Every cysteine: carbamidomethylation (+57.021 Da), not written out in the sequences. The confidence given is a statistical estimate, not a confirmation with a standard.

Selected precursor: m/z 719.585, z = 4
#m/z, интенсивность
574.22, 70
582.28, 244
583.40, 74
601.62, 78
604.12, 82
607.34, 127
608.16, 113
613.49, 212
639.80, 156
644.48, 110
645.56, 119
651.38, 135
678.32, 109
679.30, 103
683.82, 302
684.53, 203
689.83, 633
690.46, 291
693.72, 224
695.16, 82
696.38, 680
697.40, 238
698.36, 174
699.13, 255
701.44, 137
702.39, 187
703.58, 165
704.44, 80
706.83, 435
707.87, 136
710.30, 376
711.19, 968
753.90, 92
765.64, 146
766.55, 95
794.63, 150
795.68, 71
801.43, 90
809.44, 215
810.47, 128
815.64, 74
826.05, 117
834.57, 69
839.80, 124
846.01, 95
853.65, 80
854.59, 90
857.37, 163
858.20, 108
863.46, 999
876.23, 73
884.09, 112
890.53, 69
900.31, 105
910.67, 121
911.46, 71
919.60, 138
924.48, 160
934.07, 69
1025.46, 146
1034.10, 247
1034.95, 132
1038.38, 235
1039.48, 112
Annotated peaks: {"y5": 582.28, "y6 +N": 696.38, "y7 +L": 809.44, "y8 +D": 924.48, "b5": 574.22, "b16(2+)": 919.60, "b18(2+) +ND": 1034.10, "b18(3+)": 689.83, "y6-H2O": 678.32, "b12-H2O(2+)": 710.30, "y14(2+) or y21(3+)": 801.43, "y5+i": 583.40, "y6+i": 697.40, "y7+i": 810.47}
Best candidate: CQADVEATRDKYEASLNDLNSYNAK (high, 99%)
Mods: only the fixed ones
Molecular formula: C119H187N35O46S
Monoisotopic mass: 2874.3090 Da
Matched intensity: 28%
Backbone bonds with an ion: 6 of 24
Measured neutral mass: 2874.311 Da
Stretches of unproven order: C1-V5, E6-L16, S21-K25

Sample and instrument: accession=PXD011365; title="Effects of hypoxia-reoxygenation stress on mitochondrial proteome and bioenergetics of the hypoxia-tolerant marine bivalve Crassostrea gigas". Sample origin: Magallana gigas. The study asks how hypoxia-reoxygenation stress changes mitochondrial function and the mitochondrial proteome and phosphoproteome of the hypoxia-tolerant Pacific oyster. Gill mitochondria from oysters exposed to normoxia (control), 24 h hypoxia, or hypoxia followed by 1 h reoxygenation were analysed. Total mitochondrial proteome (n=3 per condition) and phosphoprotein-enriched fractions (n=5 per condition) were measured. Recorded for this sample: material: gill mitochondria; extract: phosphoprotein-enriched mitochondrial proteins. Protein digestion was performed with trypsin. Fragments were measured at unit resolution, so match them within 0.5 m/z.